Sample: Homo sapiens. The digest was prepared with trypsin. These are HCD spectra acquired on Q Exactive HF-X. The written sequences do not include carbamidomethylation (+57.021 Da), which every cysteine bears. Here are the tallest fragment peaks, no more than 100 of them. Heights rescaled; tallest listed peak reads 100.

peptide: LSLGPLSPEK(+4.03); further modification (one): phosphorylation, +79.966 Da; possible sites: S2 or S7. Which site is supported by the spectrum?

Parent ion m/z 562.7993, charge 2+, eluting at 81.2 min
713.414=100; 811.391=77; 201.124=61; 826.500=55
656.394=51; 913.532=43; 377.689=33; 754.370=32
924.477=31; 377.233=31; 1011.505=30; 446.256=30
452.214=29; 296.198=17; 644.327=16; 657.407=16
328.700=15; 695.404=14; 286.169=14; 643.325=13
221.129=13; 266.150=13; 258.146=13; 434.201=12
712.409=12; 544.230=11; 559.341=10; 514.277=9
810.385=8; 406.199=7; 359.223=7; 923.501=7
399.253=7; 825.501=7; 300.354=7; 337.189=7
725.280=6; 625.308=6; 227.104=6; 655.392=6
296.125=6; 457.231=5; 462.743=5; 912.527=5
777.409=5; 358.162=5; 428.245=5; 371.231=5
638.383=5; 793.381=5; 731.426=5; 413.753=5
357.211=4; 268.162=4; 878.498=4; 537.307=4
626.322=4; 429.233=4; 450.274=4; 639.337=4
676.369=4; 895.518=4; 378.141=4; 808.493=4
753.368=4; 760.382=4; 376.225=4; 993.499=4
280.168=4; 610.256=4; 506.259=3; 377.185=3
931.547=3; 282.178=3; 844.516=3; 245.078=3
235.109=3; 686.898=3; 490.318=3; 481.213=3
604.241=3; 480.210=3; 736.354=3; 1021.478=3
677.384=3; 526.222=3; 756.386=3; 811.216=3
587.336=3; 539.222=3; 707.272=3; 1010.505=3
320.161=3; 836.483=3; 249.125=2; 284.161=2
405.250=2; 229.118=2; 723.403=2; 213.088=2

The answer is S7, corresponding to LSLGPLS(+79.97)PEK(+4.03). Putting the modification on S7 matches b(2) at 201.124, y(6)^2+ at 377.689 and y(7) at 811.391; putting it on S2 does not.

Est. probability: 99%
Peak assignments: 377.233 (y(3) +PEK(+4.03)); 544.230 (y(4) +S(+79.97)); 754.370 (y(6) +PL); 377.689 (y(6)^2+); 811.391 (y(7) +G); 406.199 (y(7)^2+); 924.477 (y(8) +L); 462.743 (y(8)^2+); 1011.505 (y(9) +S); 506.259 (y(9)^2+); 201.124 (b(2) +LS); 371.231 (b(4) +LG); 359.223 (y(3)-18); 446.256 (y(4)-98); 526.222 (y(4)-18); 559.341 (y(5)-98); 320.161 (y(5)-18^2+); 656.394 (y(6)-98); 736.354 (y(6)-18); 328.700 (y(6)-98^2+); 713.414 (y(7)-98); 793.381 (y(7)-18); 357.211 (y(7)-98^2+); 826.500 (y(8)-98); 413.753 (y(8)-98^2+); 913.532 (y(9)-98); 993.499 (y(9)-18); 296.198 (b(3)-18); 450.274 (b(5)-18); 227.104 (int. PE); 258.146 (int. SLG); 378.141 (int. PLS(+79.97)); 604.241 (int. PLS(+79.97)PE)